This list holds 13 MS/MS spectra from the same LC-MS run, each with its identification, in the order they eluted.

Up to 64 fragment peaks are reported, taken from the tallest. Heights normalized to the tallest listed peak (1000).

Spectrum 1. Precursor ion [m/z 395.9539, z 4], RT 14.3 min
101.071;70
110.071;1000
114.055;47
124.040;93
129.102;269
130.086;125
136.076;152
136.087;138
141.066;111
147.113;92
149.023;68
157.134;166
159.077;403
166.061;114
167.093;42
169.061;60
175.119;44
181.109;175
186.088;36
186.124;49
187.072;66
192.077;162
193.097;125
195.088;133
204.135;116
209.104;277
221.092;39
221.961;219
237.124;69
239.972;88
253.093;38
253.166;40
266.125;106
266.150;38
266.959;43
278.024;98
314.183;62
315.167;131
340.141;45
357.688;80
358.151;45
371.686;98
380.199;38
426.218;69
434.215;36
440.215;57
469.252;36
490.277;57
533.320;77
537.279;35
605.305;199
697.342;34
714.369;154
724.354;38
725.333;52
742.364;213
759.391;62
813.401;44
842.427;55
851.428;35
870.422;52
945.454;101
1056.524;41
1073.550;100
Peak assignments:
mz,ion
147.11,y1 +K
204.14,y2 +G
469.25,y4 +HQ
1073.55,y9
537.28,y9++
187.07,b2 +DA
129.10,y1-H2O
130.09,y1-NH3
186.12,y2-H2O
314.18,y3-H2O
315.17,y3-NH3
1056.52,y9-NH3
169.06,b2-H2O
159.08,a2
266.13,internal-AHG
358.15,internal-HGY
490.28,internal-GYIR
101.07,Imm-Q
110.07,Imm-H
136.08,Imm-Y
Best hit: DAIAHGYIRDHQGK
ID confidence: high
Close rivals: -
Backbone bonds with an ion: 5 of 13
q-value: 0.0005
Source protein: Tyrosinase copper-binding domain-containing protein (O3P69_015327, A0AAW0T520)

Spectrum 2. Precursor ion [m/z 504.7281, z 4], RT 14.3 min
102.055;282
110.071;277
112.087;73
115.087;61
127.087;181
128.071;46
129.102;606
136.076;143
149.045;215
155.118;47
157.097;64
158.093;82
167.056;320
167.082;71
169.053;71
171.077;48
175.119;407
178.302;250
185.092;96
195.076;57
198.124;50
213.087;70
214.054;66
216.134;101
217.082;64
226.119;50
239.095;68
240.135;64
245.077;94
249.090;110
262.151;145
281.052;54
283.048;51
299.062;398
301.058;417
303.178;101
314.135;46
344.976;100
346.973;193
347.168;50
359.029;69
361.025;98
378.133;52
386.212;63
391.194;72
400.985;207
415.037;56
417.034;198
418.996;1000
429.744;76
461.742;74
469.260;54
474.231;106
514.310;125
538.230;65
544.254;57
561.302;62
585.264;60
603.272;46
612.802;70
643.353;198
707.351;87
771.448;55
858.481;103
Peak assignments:
mz,ion
175.12,y1 +R
303.18,y2 +Q
707.35,y5 +EKM[+15.9949]
461.74,y7++ +SK
249.09,b2 +TM[+15.9949]
378.13,b3 +E
158.09,y1-NH3
386.21,y3-CH4SO
514.31,y4-CH4SO
643.35,y5-CH4SO
771.45,y6-CH4SO
858.48,y7-CH4SO
429.74,y7-CH4SO++
185.09,b2-CH4SO
314.14,b3-CH4SO
102.06,Imm-E
112.09,Imm-R-NH3
Best hit: TM[+15.9949]EETEDELSKEKM[+15.9949]QR
ID confidence: high
Close rivals: -
Backbone bonds with an ion: 6 of 15
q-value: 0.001
Source protein: Myosin motor domain-containing protein (O3P69_018921, A0AAW0SHC1)

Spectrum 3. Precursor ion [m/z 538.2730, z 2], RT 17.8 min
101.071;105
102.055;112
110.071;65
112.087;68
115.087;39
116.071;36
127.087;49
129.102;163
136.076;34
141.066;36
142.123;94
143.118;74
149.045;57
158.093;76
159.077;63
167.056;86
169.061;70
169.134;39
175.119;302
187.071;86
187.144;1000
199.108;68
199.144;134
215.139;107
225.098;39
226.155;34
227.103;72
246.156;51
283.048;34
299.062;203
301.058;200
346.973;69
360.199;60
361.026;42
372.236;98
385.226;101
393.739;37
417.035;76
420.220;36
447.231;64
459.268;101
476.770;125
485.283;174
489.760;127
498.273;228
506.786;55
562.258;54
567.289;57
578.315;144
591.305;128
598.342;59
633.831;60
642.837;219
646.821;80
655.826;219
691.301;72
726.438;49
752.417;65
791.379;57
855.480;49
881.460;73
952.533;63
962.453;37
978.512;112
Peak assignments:
mz,ion
175.12,y1 +R
360.20,y3 +AN
447.23,y4 +S
562.26,y5 +D
691.30,y6 +E
962.45,y9 +GTI
158.09,y1-NH3
143.12,a2
102.06,Imm-E
112.09,Imm-R-NH3
Best hit: LGTIEDSANR
ID confidence: high
Close rivals: -
Backbone bonds with an ion: 6 of 9
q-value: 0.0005
Source protein: Heat shock protein 83 (O3P69_005598, L7UUR5)

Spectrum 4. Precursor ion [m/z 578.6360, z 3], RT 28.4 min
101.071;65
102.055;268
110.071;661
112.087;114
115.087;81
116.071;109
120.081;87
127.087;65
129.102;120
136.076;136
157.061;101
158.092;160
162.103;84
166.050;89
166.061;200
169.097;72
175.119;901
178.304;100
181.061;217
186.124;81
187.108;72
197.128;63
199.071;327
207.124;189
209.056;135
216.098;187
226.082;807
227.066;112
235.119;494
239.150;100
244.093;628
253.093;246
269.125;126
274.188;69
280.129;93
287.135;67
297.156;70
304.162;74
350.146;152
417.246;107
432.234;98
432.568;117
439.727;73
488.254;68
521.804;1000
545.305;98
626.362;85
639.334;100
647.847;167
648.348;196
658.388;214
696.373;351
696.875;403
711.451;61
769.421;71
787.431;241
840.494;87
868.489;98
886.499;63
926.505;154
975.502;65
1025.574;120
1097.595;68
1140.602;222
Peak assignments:
mz,ion
175.12,y1 +R
304.16,y2 +E
417.25,y3 +L
545.31,y4 +Q
658.39,y5 +L
787.43,y6 +E
521.80,y8++ +VR
647.85,y10++ +HD
696.37,y11++ +P
244.09,b2 +EN
158.09,y1-NH3
287.14,y2-NH3
769.42,y6-H2O
926.51,y7-NH3
1025.57,y8-NH3
1140.60,y9-NH3
639.33,y10-NH3++
226.08,b2-H2O
227.07,b2-NH3
102.06,a1
216.10,a2
197.13,internal-VP
207.12,internal-PH-CO
235.12,internal-PH
253.09,internal-HD
350.15,internal-PHD
101.07,Imm-Q
110.07,Imm-H
112.09,Imm-R-NH3
648.35,y10++ iso1
696.88,y11++ iso1
Best hit: ENVPHDVRELQLER
ID confidence: very high
Close rivals: -
Backbone bonds with an ion: 10 of 13
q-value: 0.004
Source protein: Tubulin beta chain (O3P69_020278, A0AAW0TKQ6)

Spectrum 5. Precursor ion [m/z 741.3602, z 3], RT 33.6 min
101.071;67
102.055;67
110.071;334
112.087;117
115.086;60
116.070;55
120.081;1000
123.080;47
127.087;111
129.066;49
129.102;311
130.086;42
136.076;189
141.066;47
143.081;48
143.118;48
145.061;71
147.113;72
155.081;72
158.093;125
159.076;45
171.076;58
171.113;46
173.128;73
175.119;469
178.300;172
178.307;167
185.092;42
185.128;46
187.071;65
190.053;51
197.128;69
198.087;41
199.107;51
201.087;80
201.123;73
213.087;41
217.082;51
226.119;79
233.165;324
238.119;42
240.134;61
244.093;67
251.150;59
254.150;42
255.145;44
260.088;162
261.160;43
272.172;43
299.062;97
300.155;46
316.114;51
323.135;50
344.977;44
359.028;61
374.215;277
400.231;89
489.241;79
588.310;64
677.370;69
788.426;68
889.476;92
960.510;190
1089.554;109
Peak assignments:
mz,ion
175.12,y1 +R
374.22,y3 +QA
489.24,y4 +D
588.31,y5 +V
788.43,y7 +SL
889.48,y8 +T
960.51,y9 +A
1089.55,y10 +E
261.16,b2 +FL
158.09,y1-NH3
233.17,a2
145.06,internal-SG
159.08,internal-DA-CO
173.13,internal-LS-CO
187.07,internal-DA
201.09,internal-AE
201.12,internal-LS
244.09,internal-DQ
260.09,internal-SGD
316.11,internal-DAE
101.07,Imm-Q
102.06,Imm-E
112.09,Imm-R-NH3
120.08,Imm-F
Best hit: FLSGDAEGNNKEATSLVDQAR
ID confidence: high
Close rivals: -
Backbone bonds with an ion: 9 of 20
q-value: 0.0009
Source protein: Laminin subunit alpha (O3P69_010835, A0AAW0TGI6)

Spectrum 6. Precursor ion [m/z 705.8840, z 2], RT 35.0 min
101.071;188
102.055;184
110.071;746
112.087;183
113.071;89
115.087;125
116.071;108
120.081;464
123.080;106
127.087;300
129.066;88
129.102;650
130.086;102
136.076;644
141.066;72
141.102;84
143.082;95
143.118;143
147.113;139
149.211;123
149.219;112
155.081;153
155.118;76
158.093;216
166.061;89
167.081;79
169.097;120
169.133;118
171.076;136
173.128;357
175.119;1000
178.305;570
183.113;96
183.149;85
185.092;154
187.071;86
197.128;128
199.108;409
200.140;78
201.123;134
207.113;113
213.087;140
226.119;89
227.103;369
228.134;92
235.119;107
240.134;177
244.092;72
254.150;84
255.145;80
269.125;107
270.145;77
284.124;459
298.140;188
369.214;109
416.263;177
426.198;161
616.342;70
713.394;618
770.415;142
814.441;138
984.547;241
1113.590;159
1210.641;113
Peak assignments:
mz,ion
175.12,y1 +R
416.26,y3 +QI
616.34,y5 +AE
713.39,y6 +P
814.44,y7 +T
984.55,y9 +GL
1113.59,y10 +E
1210.64,y11 +P
201.12,b2 +TV
158.09,y1-NH3
183.11,b2-H2O
173.13,a2
270.15,internal-TPA
284.12,internal-PEG
298.14,internal-PAE
369.21,internal-GLTP
426.20,internal-PAEQ
101.07,Imm-Q
102.06,Imm-E
112.09,Imm-R-NH3
Best hit: TVPEGLTPAEQIR
ID confidence: very high
Close rivals: -
Backbone bonds with an ion: 8 of 12
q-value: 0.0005
Source protein: Pre-mRNA-processing factor 19 (O3P69_018609, A0AAW0T327)

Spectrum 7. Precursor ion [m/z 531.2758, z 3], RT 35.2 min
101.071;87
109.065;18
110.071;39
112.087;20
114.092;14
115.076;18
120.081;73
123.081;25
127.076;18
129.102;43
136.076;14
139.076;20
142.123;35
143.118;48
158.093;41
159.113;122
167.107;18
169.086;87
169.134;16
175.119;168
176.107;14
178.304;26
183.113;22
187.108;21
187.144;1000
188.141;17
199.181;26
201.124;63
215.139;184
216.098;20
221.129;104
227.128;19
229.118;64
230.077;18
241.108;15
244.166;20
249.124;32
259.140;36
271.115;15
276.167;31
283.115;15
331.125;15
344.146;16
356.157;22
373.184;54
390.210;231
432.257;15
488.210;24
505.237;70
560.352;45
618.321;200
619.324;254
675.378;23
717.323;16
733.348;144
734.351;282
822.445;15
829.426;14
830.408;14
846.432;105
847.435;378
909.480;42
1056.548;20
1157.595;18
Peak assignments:
mz,ion
175.12,y1 +R
432.26,y3 +KE
560.35,y4 +K
675.38,y5 +D
822.45,y6 +F
909.48,y7 +S
1056.55,y8 +F
1157.60,y9 +T
187.11,b2 +SV
158.09,y1-NH3
159.11,a2
112.09,Imm-R-NH3
120.08,Imm-F
Best hit: SVTFTFSFDKKER
ID confidence: high
Close rivals: -
Backbone bonds with an ion: 9 of 12
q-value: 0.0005
Further peaks fit a co-eluting peptide: TLLDIDNTR, charge 2, m/z 530.79; its peaks: b2 215.14, y2 276.17, y3 390.21, y4 505.24, y5 618.32, y6 733.35, y7 846.43

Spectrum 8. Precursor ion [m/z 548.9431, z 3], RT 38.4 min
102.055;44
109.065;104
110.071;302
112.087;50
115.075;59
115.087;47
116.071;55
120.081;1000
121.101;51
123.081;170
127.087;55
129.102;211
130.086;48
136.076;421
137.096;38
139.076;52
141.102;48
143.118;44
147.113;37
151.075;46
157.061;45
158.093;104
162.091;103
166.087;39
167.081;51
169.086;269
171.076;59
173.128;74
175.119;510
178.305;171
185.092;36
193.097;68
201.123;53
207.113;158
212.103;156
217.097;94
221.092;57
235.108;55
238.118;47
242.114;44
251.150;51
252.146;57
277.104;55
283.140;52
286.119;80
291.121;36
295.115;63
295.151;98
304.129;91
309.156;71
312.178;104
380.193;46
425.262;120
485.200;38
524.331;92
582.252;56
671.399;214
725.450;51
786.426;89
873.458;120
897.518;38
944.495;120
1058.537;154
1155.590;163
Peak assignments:
mz,ion
175.12,y1 +R
312.18,y2 +H
425.26,y3 +I
524.33,y4 +V
671.40,y5 +F
786.43,y6 +D
873.46,y7 +S
944.50,y8 +A
1058.54,y9 +N
1155.59,y10 +P
235.11,b2 +FS
158.09,y1-NH3
295.15,y2-NH3
217.10,b2-H2O
304.13,b3-H2O
207.11,a2
212.10,internal-PN
251.15,internal-IH
283.14,internal-PNA
309.16,internal-PPN
380.19,internal-APPN
485.20,internal-PNASD
582.25,internal-PPNASD
110.07,Imm-H
112.09,Imm-R-NH3
120.08,Imm-F
Best hit: FSSAPPNASDFVIHR
ID confidence: very high
Close rivals: -
Backbone bonds with an ion: 11 of 14
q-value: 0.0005
Source protein: 2-oxoglutarate dehydrogenase, mitochondrial (O3P69_000035, A0AAW0UVD4)

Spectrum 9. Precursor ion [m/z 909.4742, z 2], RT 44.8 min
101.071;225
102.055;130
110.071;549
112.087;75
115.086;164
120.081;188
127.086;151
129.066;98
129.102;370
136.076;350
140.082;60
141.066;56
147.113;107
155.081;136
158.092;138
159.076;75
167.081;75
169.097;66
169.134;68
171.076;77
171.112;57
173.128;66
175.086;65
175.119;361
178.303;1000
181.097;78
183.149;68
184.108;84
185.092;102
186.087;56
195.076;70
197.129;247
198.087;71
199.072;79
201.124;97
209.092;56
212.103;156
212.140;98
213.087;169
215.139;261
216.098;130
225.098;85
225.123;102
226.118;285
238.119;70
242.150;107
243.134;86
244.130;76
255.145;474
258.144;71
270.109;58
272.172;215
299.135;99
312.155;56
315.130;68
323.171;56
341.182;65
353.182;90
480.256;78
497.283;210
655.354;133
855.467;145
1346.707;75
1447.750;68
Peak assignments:
mz,ion
175.12,y1 +R
272.17,y2 +P
497.28,y4 +PQ
655.35,y6 +GT
855.47,y8 +SL
1346.71,y12
1447.75,y13 +T
243.13,b2 +EI
158.09,y1-NH3
255.15,y2-NH3
480.26,y4-NH3
225.12,b2-H2O
353.18,b3-H2O
102.06,a1
215.14,a2
258.14,internal-SLG
323.17,internal-PQP
101.07,Imm-Q
112.09,Imm-R-NH3
136.08,Imm-Y
Best hit: EIQTNTYLSLGTPQPR
ID confidence: very high
Close rivals: -
Backbone bonds with an ion: 8 of 15
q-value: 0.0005
Source protein: Ig-like domain-containing protein (O3P69_007661, A0AAW0UZC0)

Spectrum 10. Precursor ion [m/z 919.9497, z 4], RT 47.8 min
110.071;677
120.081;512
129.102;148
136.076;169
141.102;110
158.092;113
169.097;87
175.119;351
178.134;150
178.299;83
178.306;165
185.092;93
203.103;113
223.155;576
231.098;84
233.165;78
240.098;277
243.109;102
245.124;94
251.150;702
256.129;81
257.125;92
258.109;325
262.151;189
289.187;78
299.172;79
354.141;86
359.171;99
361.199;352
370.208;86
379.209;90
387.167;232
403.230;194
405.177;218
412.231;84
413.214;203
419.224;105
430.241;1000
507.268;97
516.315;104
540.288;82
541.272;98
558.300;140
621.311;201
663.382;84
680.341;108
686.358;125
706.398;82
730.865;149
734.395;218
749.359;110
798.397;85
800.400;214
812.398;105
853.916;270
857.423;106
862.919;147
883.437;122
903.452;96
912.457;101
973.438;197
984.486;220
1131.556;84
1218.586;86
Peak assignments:
mz,ion
175.12,y1 +R
262.15,y2 +S
430.24,y4 +PA
558.30,y5 +Q
686.36,y6 +Q
800.40,y7 +N
251.15,b2 +HL
379.21,b3 +Q
507.27,b4 +Q
621.31,b5 +N
734.40,b6 +I
680.34,b11++
730.87,b12++ +T
812.40,b13++ +Y
862.92,b14++ +T
912.46,b15++ +V
158.09,y1-NH3
245.12,y2-NH3
412.23,y4-H2O
413.21,y4-NH3
540.29,y5-H2O
541.27,y5-NH3
883.44,y8-CH4SO
984.49,y9-CH4SO
1131.56,y10-CH4SO
1218.59,y11-CH4SO
361.20,b3-H2O
853.92,b14-H2O++
903.45,b15-H2O++
223.16,a2
706.40,a6
141.10,internal-PA-CO
169.10,internal-PA
203.10,internal-TE-CO
231.10,internal-TE
240.10,internal-EQ-H2O
243.11,internal-QN
256.13,internal-PAS
257.13,internal-QQ
258.11,internal-EQ
370.21,internal-LQQ
110.07,Imm-H
120.08,Imm-F
136.08,Imm-Y
Best hit: HLQQNIPDREQTYTVLLTEDSFTM[+15.9949]NQQPASR
ID confidence: very high
Close rivals: -
Backbone bonds with an ion: 16 of 30
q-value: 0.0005
Source protein: Basement membrane-specific heparan sulfate proteoglycan core protein (O3P69_003490, A0AAW0UMJ9)

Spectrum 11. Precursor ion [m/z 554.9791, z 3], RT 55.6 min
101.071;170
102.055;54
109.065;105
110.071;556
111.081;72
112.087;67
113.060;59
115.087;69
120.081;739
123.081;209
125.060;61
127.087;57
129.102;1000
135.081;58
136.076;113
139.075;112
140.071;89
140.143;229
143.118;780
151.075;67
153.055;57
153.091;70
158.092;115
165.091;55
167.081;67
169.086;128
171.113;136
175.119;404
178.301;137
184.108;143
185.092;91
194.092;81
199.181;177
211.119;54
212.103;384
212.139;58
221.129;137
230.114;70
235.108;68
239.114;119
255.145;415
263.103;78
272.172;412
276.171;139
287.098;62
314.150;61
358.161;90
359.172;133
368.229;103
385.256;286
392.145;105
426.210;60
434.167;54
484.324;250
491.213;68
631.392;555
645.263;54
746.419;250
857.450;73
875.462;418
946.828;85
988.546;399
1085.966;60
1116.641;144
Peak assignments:
mz,ion
175.12,y1 +R
272.17,y2 +P
385.26,y3 +L
484.32,y4 +V
631.39,y5 +F
746.42,y6 +D
875.46,y7 +E
988.55,y8 +I
1116.64,y9 +K
171.11,b2 +AV
158.09,y1-NH3
255.15,y2-NH3
368.23,y3-NH3
857.45,y7-H2O
143.12,a2
212.10,internal-QT-H2O
230.11,internal-QT
235.11,internal-DF-CO
263.10,internal-DF
276.17,internal-FK
358.16,internal-IED
392.15,internal-EDF
491.21,internal-EDFV
101.07,Imm-Q
102.06,Imm-E
112.09,Imm-R-NH3
120.08,Imm-F
Best hit: AVQTFKIEDFVLPR
ID confidence: very high
Close rivals: -
Backbone bonds with an ion: 10 of 13
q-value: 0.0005
Source protein: Alpha-2-macroglobulin (O3P69_017494, A0AAW0TWQ8)

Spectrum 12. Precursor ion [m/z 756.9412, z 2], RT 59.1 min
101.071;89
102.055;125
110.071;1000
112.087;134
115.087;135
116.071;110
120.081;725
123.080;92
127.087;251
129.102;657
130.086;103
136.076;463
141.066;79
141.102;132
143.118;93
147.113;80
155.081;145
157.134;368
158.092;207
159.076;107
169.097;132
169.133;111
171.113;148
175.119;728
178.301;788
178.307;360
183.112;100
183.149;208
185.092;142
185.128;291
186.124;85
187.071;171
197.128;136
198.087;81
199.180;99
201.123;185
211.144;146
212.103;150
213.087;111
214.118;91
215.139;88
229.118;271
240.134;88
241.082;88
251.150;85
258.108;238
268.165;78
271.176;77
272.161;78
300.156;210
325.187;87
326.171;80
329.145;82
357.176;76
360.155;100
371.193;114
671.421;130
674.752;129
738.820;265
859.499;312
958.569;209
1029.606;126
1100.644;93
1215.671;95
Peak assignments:
mz,ion
175.12,y1 +R
671.42,y6
859.50,y8 +TS
958.57,y9 +V
1029.61,y10 +A
1100.64,y11 +A
1215.67,y12 +D
185.13,b2 +AL
158.09,y1-NH3
271.18,y2-NH3
157.13,a2
258.11,internal-DAA
272.16,internal-AVT
300.16,internal-LDA
357.18,internal-DAAV
371.19,internal-LDAA
112.09,Imm-R-NH3
Best hit: ALLDAAVTSGLNVLR
ID confidence: very high
Close rivals: -
Backbone bonds with an ion: 8 of 14
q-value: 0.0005
Source protein: Uncharacterized protein (O3P69_001230, A0AAW0US05)

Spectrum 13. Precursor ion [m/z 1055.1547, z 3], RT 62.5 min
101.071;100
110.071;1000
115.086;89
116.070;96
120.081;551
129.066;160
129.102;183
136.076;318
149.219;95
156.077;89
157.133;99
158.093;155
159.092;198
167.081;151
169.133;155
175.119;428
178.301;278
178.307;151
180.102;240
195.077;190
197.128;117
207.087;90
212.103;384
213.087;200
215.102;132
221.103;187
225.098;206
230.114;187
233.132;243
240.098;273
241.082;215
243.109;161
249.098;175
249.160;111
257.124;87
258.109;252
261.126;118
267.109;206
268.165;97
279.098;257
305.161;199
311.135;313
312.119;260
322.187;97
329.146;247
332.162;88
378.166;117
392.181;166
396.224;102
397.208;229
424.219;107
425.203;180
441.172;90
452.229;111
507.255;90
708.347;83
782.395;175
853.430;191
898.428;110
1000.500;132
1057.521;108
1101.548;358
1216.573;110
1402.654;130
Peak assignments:
mz,ion
175.12,y1 +R
322.19,y2 +F
782.40,y7
853.43,y8 +A
1000.50,y9 +F
1101.55,y10 +T
1216.57,y11 +D
1402.65,y12 +W
258.11,b2 +QE
329.15,b3 +A
158.09,y1-NH3
305.16,y2-NH3
452.23,y3-NH3
708.35,y6-NH3
240.10,b2-H2O
241.08,b2-NH3
311.14,b3-H2O
312.12,b3-NH3
424.22,b4-H2O
425.20,b4-NH3
101.07,a1
230.11,a2
129.07,internal-AG
207.09,internal-HS-H2O
215.10,internal-DV
225.10,internal-HS
233.13,internal-LM[+15.9949]-CO
243.11,internal-AGN
249.10,internal-EH-H2O
257.12,internal-NAA
261.13,internal-LM[+15.9949]
267.11,internal-EH
279.10,internal-YD
332.16,internal-ALM[+15.9949]
378.17,internal-YDV
392.18,internal-LYD
441.17,internal-HSTD
110.07,Imm-H
120.08,Imm-F
136.08,Imm-Y
159.09,Imm-W
Best hit: QEALM[+15.9949]LYDVLEHSTDWDTFAGNAAFFR
ID confidence: high
Close rivals: -
Backbone bonds with an ion: 10 of 26
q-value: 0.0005

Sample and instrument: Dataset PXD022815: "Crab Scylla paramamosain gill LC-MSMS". The biological source of the sample is Scylla paramamosain. Label-free proteomics of mud crab gills to study responses to low (5 ppt) and high (33 ppt) salinity compared with 25 ppt control, after 6 hours and 10 days of exposure. Three individuals per group were sampled. The protease used was trypsin. The mass spectrometer used was Orbitrap Fusion Lumos, with HCD as the fragmentation method.